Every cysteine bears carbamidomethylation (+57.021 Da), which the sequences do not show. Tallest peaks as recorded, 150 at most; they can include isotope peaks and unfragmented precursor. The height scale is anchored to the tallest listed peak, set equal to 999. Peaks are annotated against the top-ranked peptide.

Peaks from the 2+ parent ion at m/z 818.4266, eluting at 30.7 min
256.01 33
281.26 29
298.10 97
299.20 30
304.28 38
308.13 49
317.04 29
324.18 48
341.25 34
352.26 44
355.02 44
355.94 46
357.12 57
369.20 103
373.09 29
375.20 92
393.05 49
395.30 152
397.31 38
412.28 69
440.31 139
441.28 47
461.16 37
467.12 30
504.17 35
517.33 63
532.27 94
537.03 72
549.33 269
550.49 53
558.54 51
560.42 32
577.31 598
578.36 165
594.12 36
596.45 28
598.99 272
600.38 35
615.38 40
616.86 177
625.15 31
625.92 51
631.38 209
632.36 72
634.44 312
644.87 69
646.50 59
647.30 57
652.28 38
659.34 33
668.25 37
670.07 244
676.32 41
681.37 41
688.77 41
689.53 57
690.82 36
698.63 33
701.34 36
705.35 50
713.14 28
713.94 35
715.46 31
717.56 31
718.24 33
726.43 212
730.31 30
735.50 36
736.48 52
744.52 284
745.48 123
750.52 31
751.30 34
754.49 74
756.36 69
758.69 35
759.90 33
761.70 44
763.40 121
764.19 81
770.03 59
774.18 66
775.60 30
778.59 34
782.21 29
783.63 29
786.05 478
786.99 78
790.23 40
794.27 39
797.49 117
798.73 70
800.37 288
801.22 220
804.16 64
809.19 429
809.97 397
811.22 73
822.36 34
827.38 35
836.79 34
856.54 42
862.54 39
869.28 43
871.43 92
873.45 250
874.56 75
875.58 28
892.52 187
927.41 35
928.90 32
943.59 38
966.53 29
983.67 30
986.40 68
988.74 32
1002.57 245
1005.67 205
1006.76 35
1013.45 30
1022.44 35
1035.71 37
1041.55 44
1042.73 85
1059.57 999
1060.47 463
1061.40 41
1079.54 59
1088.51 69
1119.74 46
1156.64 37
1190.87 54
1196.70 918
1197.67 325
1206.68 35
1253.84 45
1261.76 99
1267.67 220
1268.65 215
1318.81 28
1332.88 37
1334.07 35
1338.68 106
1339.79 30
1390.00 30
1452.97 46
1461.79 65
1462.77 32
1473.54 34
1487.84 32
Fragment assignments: 304.28 [y2 +ER]; 375.20 [y3 +A]; 517.33 [y5 +AA]; 631.38 [y6 +N]; 744.52 [y7 +L]; 873.45 [y8 +E]; 1002.57 [y9 +E]; 1059.57 [y10 +G]; 1196.70 [y11 +H]; 598.99 [y11^2]; 1267.67 [y12 +A]; 1338.68 [y13 +A]; 670.07 [y13^2]; 369.20 [b4]; 440.31 [b5 +A]; 577.31 [b6 +H]; 634.44 [b7 +G]; 763.40 [b8 +E]; 892.52 [b9 +E]; 1005.67 [b10 +L]; 1119.74 [b11 +N]; 1261.76 [b13 +AA]; 1461.79 [b15 +AE]; 1041.55 [y10-H2O]; 549.33 [a6]; 726.43 [y7-H2O or y14^2]; 809.19 [precursor-H2O^2]; 441.28 [b5 iso1]; 578.36 [b6 iso1]; 632.36 [y6 iso1]; 1006.76 [b10 iso1]; 1060.47 [y10 iso1]; 1197.67 [y11 iso1]; 1268.65 [y12 iso1]; 1339.79 [y13 iso1]; 1462.77 [b15 iso1]
Proposed peptide: ALLAAHGEELNAAAER - very high, 99%
Mods: none
Species: Cutibacterium granulosum
Observed mass: 1634.839 Da
Residues the ladder does not order: A1-L3

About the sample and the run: The sample material stems from Cutibacterium granulosum DSM 20700. The proteins had been digested by trypsin. MS2 spectra: CID, acquired on Orbitrap Fusion Lumos. Fragment masses are of low resolution, good to about 0.5 m/z.